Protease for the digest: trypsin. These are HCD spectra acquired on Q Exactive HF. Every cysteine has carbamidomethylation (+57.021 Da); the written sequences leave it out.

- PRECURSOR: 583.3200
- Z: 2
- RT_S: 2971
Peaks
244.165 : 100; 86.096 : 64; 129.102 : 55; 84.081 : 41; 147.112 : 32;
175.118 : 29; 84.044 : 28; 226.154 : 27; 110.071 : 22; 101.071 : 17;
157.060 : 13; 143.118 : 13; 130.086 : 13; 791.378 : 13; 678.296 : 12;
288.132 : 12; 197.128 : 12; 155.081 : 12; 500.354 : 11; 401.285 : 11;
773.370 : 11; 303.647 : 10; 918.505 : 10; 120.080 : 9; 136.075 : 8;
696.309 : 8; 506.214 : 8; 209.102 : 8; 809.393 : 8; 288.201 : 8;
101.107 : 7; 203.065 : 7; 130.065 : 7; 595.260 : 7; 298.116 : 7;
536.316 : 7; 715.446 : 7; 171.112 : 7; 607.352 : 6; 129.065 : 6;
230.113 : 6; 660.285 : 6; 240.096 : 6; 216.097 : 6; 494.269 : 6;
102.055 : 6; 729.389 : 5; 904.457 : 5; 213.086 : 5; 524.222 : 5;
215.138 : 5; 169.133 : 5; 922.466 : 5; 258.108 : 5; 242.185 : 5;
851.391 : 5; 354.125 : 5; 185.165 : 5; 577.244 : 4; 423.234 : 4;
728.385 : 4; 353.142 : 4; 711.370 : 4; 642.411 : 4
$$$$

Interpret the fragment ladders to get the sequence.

The 2+ precursor ion, m/z 583.3200, has neutral mass 1164.625 Da.

y-ion series, C-terminus onward, starting at 19.018 (water plus a proton):
y1 147.112: +128.094 = K
y2 244.165: +97.053 = P
y ion 642.411: +398.246 = an open gap
Last y ion to MH+: 523.22 = an open gap

b series read N-terminus first; origin at a proton (1.007):
b ion 524.222: +523.215 = an open gap
b ion 595.260: +71.038 = A
b ion 696.309: +101.049 = T
b ion 809.393: +113.084 = L/I
b ion 922.466: +113.073 = L/I
Spacing between the final b ion and MH+ minus water: 225.16 = a gap that could be K + P

The steps fix [523.215 Da]ATLLPK, where a mass stands for residues that they leave open. L stands for leucine or isoleucine, which have the same mass.

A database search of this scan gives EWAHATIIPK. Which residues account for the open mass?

EWAH weighs 523.218, for the gap of 523.215.
Total: 1164.629 Da calculated, 1164.625 Da from the precursor.

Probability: 99%
Peak assignments: 84.04 (E-H2O immonium), 84.08 (K-NH3 immonium), 86.10 (L/I immonium), 101.11 (K immonium), 102.06 (a1), 110.07 (H immonium), 129.10 (y1-H2O), 130.09 (y1-NH3), 147.11 (y1), 197.13 (internal TI-H2O), 209.10 (internal AH), 215.14 (internal TI), 226.15 (y2-H2O), 244.17 (y2), 288.13 (a2), 298.12 (b2-H2O), 423.23 (internal HATI), 506.21 (b4-H2O), 524.22 (b4), 577.24 (b5-H2O), 595.26 (b5), 642.41 (y6), 678.30 (b6-H2O), 696.31 (b6), 791.38 (b7-H2O), 809.39 (b7), 904.46 (b8-H2O), 922.47 (b8)